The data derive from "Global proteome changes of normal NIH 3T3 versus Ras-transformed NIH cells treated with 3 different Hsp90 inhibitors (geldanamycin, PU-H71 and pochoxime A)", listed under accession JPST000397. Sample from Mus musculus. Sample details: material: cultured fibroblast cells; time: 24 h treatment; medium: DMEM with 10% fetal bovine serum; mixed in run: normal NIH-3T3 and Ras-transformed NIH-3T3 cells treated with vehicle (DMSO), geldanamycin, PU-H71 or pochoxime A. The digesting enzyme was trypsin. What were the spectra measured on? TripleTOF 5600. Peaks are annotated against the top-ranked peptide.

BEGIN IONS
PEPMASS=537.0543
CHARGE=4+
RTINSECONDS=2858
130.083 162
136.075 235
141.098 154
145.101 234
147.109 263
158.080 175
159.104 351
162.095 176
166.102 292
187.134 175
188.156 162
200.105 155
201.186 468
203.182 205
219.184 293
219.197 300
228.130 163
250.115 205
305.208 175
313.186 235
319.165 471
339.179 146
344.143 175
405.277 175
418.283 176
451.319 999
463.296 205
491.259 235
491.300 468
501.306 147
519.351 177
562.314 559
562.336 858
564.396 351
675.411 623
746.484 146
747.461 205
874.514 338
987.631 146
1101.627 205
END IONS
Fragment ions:
136.075: imm Y
313.186: internal IAQ
451.319: y1
463.296: a1
491.300: b1
562.336: b2
564.396: y2
675.411: b3
874.514: b5
1101.627: b7
Suggested sequence: (+304.21)-WAIAQLNYADMLK(+304.21) (prob. 0.99)
Modifications: an iTRAQ 8-plex tag on the N-terminus and an iTRAQ 8-plex tag on K13 | Calculated monoisotopic mass: 2144.1914 Da | Error: -1.5 ppm | Share of listed intensity explained: 40% | Bonds covered: 7 of 12 | Protein: Cytoplasmic dynein 1 heavy chain 1 (Dync1h1, Q9JHU4)